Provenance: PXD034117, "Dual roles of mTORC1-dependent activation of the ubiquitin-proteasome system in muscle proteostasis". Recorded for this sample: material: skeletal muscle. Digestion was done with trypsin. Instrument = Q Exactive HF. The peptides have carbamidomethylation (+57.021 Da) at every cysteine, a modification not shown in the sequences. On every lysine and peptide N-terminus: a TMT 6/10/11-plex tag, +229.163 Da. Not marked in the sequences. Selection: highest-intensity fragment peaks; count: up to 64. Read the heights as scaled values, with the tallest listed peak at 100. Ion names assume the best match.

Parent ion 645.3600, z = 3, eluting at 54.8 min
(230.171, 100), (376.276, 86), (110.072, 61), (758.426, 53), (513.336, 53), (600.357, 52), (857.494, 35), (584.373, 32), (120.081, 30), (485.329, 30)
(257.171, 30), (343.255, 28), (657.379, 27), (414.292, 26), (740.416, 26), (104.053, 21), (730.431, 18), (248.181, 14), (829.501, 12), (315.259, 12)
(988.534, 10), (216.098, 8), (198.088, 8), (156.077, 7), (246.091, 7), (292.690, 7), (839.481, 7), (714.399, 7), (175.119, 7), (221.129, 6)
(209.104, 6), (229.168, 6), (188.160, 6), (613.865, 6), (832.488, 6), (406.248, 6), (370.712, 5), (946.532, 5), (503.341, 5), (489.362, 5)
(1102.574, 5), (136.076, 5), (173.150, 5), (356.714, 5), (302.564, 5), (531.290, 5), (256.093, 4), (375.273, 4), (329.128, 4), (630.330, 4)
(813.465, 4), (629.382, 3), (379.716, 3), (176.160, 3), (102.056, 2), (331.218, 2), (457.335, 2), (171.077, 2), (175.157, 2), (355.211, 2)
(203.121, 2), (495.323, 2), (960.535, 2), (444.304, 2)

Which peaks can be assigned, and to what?
376.276 y1; 513.336 y2; 257.171 y2++; 584.373 y3; 292.690 y3++; 832.488 y5; 946.532 y6; 343.255 b1; 414.292 b2; 485.329 b3; 600.357 b4; 657.379 b5; 758.426 b6; 857.494 b7; 988.534 b8; 1102.574 b9; 495.323 y2-H2O; 740.416 b6-H2O; 839.481 b7-H2O; 315.259 a1; 457.335 a3; 629.382 a5; 730.431 a6; 829.501 a7; 960.535 a8; 198.088 NT-H2O internal; 209.104 AH internal; 216.098 NT internal; 246.091 MN internal; 104.053 imm. M; 110.072 imm. H; 120.081 imm. F; 230.171 tag ion

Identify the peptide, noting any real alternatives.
{"LAADGTVMNTFAHK": "99%"}

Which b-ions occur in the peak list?
b1, b2, b3, b4, b5, b6, b7, b8 and b9.

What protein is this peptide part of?
Heat shock protein beta-7 (Hspb7, P35385), residues 111 to 124.